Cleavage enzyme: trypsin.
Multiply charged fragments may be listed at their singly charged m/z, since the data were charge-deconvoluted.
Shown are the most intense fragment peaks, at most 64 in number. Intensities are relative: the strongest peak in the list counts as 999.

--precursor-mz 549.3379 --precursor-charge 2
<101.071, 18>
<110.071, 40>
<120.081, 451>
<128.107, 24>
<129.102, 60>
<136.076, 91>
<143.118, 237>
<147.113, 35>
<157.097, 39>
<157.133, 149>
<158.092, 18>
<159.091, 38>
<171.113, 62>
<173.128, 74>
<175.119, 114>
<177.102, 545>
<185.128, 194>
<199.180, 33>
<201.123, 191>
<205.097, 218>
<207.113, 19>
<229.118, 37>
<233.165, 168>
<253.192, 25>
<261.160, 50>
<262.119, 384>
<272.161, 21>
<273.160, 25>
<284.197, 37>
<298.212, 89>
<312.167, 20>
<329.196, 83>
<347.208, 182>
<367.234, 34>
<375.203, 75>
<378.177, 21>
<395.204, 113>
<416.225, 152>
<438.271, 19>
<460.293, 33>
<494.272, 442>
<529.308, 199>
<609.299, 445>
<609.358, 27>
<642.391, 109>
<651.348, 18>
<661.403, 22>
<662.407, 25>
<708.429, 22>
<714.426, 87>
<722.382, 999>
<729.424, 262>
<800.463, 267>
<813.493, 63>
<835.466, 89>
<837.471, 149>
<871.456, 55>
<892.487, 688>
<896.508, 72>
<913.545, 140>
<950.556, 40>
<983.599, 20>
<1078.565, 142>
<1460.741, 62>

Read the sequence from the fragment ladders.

Neutral mass 1096.661 Da (precursor m/z 549.3379, 2+).

y series, reading in from the C-terminus, initial value water plus a proton (19.018):
y1 175.119: +156.101 = R
y3 329.196: +154.077 = a gap (could be G + P, in either order)
y4 416.225: +87.029 = S
y5 529.308: +113.083 = L/I
y6 642.391: +113.083 = L/I
y7 729.424: +87.033 = S
y8 800.463: +71.039 = A
y9 913.545: +113.082 = L/I
From the end of the y ladder to the whole peptide (MH+): 184.12 = a gap (could be A + L/I, in either order)

In the b series, reading runs from the N-terminus and begins at a proton (1.007):
b2 185.128: +184.121 = a gap (could be A + L/I, in either order)
b3 298.212: +113.084 = L/I

From these steps alone: [184.121 Da]LASLLS[154.077 Da]R. L is written for L/I.

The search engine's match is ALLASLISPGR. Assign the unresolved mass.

184.121 = AL (calculated 184.121)
154.077 = PG (calculated 154.074)
Calculated mass 1096.660 Da; observed 1096.661 Da.

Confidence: 99%
Interpreted peaks: a2 (157.133), y1-NH3 (158.092), y1 (175.119), b2 (185.128), int LAS (272.161), b3 (298.212), y3-NH3 (312.167), y3 (329.196), y4 (416.225), b5-H2O (438.271), y5 (529.308), y6 (642.391), y7 (729.424), y8 (800.463), y9 (913.545)